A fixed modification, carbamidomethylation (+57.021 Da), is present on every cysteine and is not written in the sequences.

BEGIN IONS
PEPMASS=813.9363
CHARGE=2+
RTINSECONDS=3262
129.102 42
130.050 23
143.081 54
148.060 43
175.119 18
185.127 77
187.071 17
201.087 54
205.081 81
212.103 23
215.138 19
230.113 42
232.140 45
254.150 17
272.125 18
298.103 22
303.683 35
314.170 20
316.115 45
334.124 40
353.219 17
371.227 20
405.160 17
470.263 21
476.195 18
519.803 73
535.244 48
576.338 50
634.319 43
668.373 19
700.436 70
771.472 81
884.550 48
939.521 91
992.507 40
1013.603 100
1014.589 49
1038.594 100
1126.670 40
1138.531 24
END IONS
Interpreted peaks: 148.06 = y1 +E | 205.08 = y2 +G | 334.12 = y3 +E | 405.16 = y4 +A | 476.20 = y5 +A | 185.13 = b2 +IA | 371.23 = b4 +SV | 939.52 = b10 | 1038.59 = b11 +V | 130.05 = y1-H2O | 187.07 = y2-H2O | 316.12 = y3-H2O | 254.15 = b3-H2O | 353.22 = b4-H2O | 272.13 = internal-AAE
Candidates:
1) IASVINAAAQVIAAEGE: 99%
Monoisotopic mass: 1625.8625 Da | Matched intensity: 37% | Backbone bonds with an ion: 9 of 16 | Order not fixed by the main ion series: I1-A2, S3-V4, I5-Q10

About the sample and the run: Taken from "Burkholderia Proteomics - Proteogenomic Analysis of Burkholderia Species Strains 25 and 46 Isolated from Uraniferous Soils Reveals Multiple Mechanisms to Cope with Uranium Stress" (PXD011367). Material from Burkholderia sp. H5.7(2011) was analysed. Experimental condition: strain: SRS-46; genome: SAMN08567954; material: cells; treatment: uranyl nitrate; dose: 1000 µM uranium; time: 1 day; medium: 4 M medium with 0.04% yeast extract. Proteins were proteolysed with trypsin. Acquired on Q Exactive.